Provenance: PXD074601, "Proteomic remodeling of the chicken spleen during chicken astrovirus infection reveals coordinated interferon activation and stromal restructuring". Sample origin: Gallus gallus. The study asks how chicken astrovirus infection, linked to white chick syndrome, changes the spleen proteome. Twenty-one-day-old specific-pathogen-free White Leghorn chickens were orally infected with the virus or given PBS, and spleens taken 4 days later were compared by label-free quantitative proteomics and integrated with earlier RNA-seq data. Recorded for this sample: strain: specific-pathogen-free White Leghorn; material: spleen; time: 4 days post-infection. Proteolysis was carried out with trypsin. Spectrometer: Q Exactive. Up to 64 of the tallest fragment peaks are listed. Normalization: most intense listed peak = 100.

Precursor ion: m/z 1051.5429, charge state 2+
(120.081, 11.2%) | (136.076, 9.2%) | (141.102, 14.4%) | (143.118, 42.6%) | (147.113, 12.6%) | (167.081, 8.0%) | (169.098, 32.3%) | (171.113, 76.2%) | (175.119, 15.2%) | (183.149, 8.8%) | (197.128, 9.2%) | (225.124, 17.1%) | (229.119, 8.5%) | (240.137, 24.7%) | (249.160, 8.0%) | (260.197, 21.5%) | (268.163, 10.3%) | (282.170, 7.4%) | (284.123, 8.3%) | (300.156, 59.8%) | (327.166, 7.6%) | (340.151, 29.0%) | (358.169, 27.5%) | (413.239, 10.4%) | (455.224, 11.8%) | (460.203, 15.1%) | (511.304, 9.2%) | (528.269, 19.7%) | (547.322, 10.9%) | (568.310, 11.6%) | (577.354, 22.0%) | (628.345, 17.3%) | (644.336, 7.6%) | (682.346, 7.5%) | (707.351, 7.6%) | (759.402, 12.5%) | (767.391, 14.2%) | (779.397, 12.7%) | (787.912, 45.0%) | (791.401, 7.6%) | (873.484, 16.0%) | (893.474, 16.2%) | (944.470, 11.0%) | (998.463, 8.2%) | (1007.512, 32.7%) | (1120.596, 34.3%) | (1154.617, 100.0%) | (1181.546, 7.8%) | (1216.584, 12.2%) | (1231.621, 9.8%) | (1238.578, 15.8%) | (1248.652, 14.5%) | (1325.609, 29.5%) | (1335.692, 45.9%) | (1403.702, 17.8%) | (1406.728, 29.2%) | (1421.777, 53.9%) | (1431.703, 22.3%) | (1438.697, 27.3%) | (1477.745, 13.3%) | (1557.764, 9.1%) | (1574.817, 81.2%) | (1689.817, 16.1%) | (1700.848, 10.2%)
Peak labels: y1 +K 147.113; y2 +L 260.197; y8 893.474; y9 +N 1007.512; y10 +L 1120.596; y11 +Q 1248.652; y12 +S 1335.692; y13 +A 1406.728; y15 +PA 1574.817; y15 2+ 787.912; b2 +AV 171.113; b3 +E 300.156; b4 +L 413.239; b5 +D 528.269; b8 +PAA 767.391; y11-NH3 1231.621; y15-NH3 2+ 779.397; a2 143.118; int. PA-CO 141.102; int. PA 169.098; int. VE 229.119; int. DPA 284.123; int. PAAS 327.166; int. PAASQ 455.224; int. PAASQL 568.310; F immonium 120.081
Best candidate: AVELDPAASQLNSNDAFVLK [very strong, 99%]
Theoretical neutral mass: 2101.0691 Da
Error: +1.0 ppm
Explained intensity: 51%
Bond coverage: 12 of 19
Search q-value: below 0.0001
Protein: Gelsolin (GSN, O93510)
Location: 574-593
Protein's organism: Gallus gallus
Measured neutral mass: 2101.071 Da